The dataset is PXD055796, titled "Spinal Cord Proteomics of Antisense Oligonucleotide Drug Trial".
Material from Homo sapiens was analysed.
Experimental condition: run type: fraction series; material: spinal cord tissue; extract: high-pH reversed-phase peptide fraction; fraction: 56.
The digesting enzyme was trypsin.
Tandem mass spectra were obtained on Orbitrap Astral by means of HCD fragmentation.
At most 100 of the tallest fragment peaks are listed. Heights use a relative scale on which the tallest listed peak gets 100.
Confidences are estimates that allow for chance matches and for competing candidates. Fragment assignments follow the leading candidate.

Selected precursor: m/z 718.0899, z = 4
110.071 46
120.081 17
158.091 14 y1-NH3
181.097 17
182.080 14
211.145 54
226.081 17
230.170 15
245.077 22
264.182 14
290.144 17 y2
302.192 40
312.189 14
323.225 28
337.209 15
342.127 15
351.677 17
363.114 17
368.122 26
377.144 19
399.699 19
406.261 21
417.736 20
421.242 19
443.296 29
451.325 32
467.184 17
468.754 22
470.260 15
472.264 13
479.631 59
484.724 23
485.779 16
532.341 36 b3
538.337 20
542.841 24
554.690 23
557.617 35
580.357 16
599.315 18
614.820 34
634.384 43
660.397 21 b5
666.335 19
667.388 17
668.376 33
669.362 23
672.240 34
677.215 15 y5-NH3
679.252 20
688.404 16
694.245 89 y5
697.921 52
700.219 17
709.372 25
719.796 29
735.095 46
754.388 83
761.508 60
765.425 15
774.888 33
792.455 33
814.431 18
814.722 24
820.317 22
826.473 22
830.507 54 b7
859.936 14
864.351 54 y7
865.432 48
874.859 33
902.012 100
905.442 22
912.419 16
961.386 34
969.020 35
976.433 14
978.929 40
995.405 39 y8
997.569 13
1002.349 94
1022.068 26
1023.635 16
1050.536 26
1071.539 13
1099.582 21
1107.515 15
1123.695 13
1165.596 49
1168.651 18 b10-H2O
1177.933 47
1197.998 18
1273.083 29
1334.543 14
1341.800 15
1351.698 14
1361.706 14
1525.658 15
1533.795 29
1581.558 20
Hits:
#1 [+304.2071]-GAVAGGLIQDLDNC[+57.0215]SVMAVDC[+57.0215]EDR [good, 90%]
PTMs: a TMTpro tag on the N-terminus, carbamidomethylation on C14 and carbamidomethylation on C21
Elemental formula: C110[13C]7H194N32[15N]2O43S3
Calculated monoisotopic mass: 2868.3377 Da
Precursor mass error: -2.5 ppm
Share of listed intensity explained: 13%
Bonds covered: 7 of 23
Species: Homo sapiens
Precursor neutral mass: 2868.330 Da
Order taken from the database: G1-V3, A4-G5, G6-L7, I8-V16, A18-V19, D20-E22, D23-R24